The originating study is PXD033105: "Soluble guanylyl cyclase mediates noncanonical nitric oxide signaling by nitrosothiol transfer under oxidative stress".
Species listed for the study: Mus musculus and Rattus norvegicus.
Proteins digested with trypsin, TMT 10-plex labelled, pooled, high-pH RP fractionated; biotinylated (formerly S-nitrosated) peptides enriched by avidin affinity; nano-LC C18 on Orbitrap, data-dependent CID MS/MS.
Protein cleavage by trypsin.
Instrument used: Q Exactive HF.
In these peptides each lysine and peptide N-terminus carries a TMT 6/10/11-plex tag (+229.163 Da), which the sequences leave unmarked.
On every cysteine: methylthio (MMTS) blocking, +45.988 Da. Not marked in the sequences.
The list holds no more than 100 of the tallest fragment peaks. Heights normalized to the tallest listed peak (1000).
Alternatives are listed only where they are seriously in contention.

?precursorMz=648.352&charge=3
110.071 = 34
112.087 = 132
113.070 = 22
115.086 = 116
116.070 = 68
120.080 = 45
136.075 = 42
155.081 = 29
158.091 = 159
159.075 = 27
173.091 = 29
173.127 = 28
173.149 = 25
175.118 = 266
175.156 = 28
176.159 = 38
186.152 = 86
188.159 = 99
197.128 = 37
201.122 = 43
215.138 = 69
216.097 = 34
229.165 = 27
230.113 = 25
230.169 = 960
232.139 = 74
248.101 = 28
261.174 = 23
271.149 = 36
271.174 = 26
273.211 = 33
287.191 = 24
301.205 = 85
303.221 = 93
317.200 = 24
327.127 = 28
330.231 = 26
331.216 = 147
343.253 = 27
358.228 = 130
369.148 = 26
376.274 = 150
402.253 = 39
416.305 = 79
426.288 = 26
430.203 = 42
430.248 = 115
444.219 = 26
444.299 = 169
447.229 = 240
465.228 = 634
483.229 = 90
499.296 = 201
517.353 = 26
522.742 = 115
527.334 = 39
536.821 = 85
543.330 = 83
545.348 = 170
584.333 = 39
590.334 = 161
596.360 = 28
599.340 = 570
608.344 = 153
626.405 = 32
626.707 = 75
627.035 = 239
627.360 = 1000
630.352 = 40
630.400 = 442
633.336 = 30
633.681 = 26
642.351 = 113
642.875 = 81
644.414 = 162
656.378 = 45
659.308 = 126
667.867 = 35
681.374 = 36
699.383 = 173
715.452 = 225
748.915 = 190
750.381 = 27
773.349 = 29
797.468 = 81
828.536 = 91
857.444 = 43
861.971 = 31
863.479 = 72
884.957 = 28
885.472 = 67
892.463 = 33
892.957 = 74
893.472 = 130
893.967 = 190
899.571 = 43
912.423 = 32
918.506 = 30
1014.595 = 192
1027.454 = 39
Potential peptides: {"TITVALADGGRPDNTGR": 0.99}
Mods: only the fixed ones
Bonds covered: 12 of 16
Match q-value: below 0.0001
Precursor neutral mass: 1942.034 Da
Order not fixed by the main ion series: G9-R11, P12-D13, N14-T15
Peak annotations: immonium R-NH3 = 112.087 | y1-NH3+ = 158.091 | y1+ = 175.118 | intact tag = 230.169 | y2+ = 232.139 | internal-GGR = 271.149 | a1+ = 303.221 | internal-PDN = 327.127 | b1+ = 331.216 | a2+ = 416.305 | b2-H2O+ = 426.288 | y4-NH3+ = 430.203 | b2+ = 444.299 | y4+ = 447.229 | y9++ = 465.228 | internal-RPDN = 483.229 | a3+ = 517.353 | y10++ = 522.742 | b3-H2O+ = 527.334 | b3+ = 545.348 | b4-H2O+ = 626.405 | precursor-H2O+++ = 642.351 | b11++ = 642.875 | b4+ = 644.414 | y6+ = 659.308 | b5+ = 715.452 | b13++ = 748.915 | y15++ = 750.381 | b6+ = 828.536 | b7+ = 899.571 | y9-NH3+ = 912.423 | b8+ = 1014.595 | y10-NH3+ = 1027.454